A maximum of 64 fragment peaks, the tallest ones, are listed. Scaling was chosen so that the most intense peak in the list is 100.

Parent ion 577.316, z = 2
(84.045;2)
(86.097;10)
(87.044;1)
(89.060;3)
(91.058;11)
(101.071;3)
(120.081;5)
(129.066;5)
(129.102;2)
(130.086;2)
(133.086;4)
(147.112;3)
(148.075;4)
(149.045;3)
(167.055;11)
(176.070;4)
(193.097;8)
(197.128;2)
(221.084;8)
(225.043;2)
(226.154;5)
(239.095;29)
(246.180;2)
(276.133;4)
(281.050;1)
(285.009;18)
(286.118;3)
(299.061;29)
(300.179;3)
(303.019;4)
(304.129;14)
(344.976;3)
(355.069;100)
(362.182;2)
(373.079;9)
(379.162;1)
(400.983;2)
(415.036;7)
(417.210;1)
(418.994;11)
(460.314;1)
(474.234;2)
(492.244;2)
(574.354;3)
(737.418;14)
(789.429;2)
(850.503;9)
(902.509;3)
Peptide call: [Formyl]-FQIYNTLVK (probable)
Modifications: formylation on the N-terminus | Calculated mass: 1152.6179 Da | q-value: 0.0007
Fragment assignments:
84.05: immonium Q-NH3
86.10: immonium L/I
101.07: immonium Q
120.08: immonium F
129.10: y1-H2O
130.09: y1-NH3
147.11: y1
148.08: a1
176.07: b1
246.18: y2
276.13: a2
286.12: b2-H2O
304.13: b2
379.16: int. YNT
417.21: b3
460.31: y4
492.24: int. IYNT
574.35: y5
737.42: y6
850.50: y7

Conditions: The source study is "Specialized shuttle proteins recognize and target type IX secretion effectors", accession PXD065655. The sample under study is from Flavobacterium johnsoniae. The study asks which PorP/SprF-like shuttle proteins recognize Type B C-terminal domains (CTDs) of type IX secretion substrates in Flavobacterium johnsoniae. Strains producing sfGFP fused to various CTDs, or periplasmic sfGFP as a control, were cross-linked and anti-GFP pull-downs were analysed by label-free quantitative proteomics, with three biological replicates each injected three times. The sample: strain: CJ1827 (streptomycin-resistant derivative of ATCC 17061); material: cell lysate; medium: Casitone Yeast Extract (CYE); extract: anti-GFP co-immunoprecipitation after DSSO cross-linking. Proteins were subjected to digestion with trypsin. Measurements were performed with Q Exactive Plus as the instrument. Fragment m/z values are singly charged equivalents where a charge could be assigned, and as recorded otherwise.